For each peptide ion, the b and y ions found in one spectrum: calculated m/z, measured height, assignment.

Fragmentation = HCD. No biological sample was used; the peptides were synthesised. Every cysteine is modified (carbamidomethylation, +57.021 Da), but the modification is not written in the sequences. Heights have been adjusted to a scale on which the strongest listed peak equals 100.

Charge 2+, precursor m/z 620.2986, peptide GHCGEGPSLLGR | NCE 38
175.1190 : 11 y1
195.0876 : 100 b2
232.1404 : 9 y2
345.2245 : 7 y3
355.1183 : 14 b3
412.1398 : 2 b4
458.3085 : 4 y4
541.1824 : 1 b5
545.3406 : 2 y5
591.7878 : 2 y11++
642.3933 : 9 y6
699.4148 : 38 y7
828.4574 : 7 y8
885.4789 : 45 y9
1045.5095 : 72 y10

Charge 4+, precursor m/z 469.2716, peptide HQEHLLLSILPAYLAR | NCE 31
175.1190 : 10 y1
246.1561 : 9 y2
266.6168 : 3 b4++
323.1588 : 25 b5++
345.7003 : 55 y6++
359.2401 : 21 y3
379.7008 : 45 b6++
436.2429 : 34 b7++
479.7589 : 55 b8++
522.3035 : 67 y4
532.2263 : 10 b4
536.3009 : 7 b9++
592.8430 : 4 b10++
593.3406 : 51 y5
645.3104 : 13 b5
690.3933 : 100 y6
758.3944 : 12 b6
871.4785 : 4 b7
958.5105 : 9 b8
1071.5946 : 1 b9

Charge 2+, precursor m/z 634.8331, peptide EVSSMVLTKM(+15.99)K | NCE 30
147.1128 : 35 y1
229.1183 : 46 b2
294.1482 : 29 y2
316.1503 : 9 b3
368.2253 : 5 y6++
403.1823 : 6 b4
422.2432 : 18 y3
433.7455 : 9 y7++
477.2616 : 18 y8++
520.7776 : 84 y9++
523.2908 : 50 y4
534.2228 : 12 b5
570.3118 : 16 y10++
633.2913 : 12 b6
636.3749 : 70 y5
735.4433 : 61 y6
866.4838 : 27 y7
953.5158 : 29 y8
1040.5479 : 100 y9

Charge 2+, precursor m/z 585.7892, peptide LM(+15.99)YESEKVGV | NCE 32
118.0863 : 8 y1
175.1077 : 22 y2
261.1267 : 79 b2
274.1761 : 6 y3
402.2711 : 30 y4
424.1901 : 16 b3
498.7390 : 1 b8++
529.2471 : 10 y9++
531.3137 : 14 y5
553.2327 : 7 b4
618.3457 : 46 y6
640.2647 : 2 b5
747.3883 : 32 y7
769.3073 : 4 b6
897.4022 : 4 b7
910.4517 : 100 y8
996.4706 : 6 b8
1057.4871 : 8 y9

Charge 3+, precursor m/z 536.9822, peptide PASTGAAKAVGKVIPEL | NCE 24
132.1019 : 22 y1
169.0972 : 25 b2
256.1292 : 7 b3
261.1445 : 3 y2
342.6874 : 5 b8++
357.1768 : 4 b4
358.1973 : 100 y3
378.2060 : 22 b9++
414.1983 : 1 b5
427.7402 : 9 b10++
471.2813 : 6 y4
485.2354 : 6 b6
520.2984 : 6 b12++
527.3370 : 4 y10++
556.2725 : 10 b7
562.8555 : 3 y11++
569.8326 : 25 b13++
598.3741 : 1 y12++
626.3746 : 85 b14++
626.8848 : 61 y13++
674.9010 : 7 b15++
677.4086 : 8 y14++
684.3675 : 8 b8
720.9247 : 67 y15++
739.4223 : 34 b16++
755.4662 : 16 y7
756.4432 : 46 y16++
854.5346 : 13 y8
925.5717 : 14 y9